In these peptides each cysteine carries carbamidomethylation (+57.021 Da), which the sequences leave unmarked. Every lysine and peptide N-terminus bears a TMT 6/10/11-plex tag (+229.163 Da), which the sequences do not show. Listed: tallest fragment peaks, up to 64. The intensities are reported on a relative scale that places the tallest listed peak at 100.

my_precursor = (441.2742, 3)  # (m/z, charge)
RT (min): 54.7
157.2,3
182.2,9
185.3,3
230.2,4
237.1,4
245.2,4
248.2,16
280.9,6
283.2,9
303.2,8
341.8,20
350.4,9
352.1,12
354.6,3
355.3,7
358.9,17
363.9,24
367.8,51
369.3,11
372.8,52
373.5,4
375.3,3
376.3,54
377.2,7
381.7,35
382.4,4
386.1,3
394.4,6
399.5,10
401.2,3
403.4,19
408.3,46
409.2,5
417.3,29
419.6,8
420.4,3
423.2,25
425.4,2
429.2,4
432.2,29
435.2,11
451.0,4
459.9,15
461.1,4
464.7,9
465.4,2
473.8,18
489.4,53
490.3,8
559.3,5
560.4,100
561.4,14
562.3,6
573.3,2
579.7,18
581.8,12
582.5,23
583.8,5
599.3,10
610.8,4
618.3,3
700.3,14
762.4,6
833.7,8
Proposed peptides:
#1 TGSSSIAIK, 90%
Modifications: only the fixed ones
Formula: C52[13C]8H106N12[15N]2O18
Theoretical neutral mass: 1320.8019 Da
Mass error: -0.8 ppm
Intensity explained: 47%
Bonds covered: 3 of 8
Protein match: Histone H1/5 (PAPYR_8707, A0ABQ8UA44)
Residues: 70-78
Protein's organism: Paratrimastix pyriformis
Residues whose order the peaks leave open: T1-I6
Peak annotations: 303.2 (a1); 372.8 (b6-18^2+); 376.3 (y1); 377.2 (y1 isotope); 381.7 (b6^2+); 408.3 (b7-18^2+); 417.3 (b7^2+); 464.7 (b8-18^2+); 473.8 (b8^2+); 489.4 (y2); 490.3 (y2 isotope); 560.4 (y3); 561.4 (y3 isotope); 762.4 (b6)

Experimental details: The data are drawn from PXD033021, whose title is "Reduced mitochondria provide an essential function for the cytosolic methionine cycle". Derived from Paratrimastix pyriformis. Recorded for this sample: material: cells; tmt channels: differential centrifugation subcellular fractions (LOPIT). Enzyme: trypsin. Mass spectrometer: Orbitrap Fusion. Fragmentation method: CID. Fragment m/z values are accurate only to about 0.5.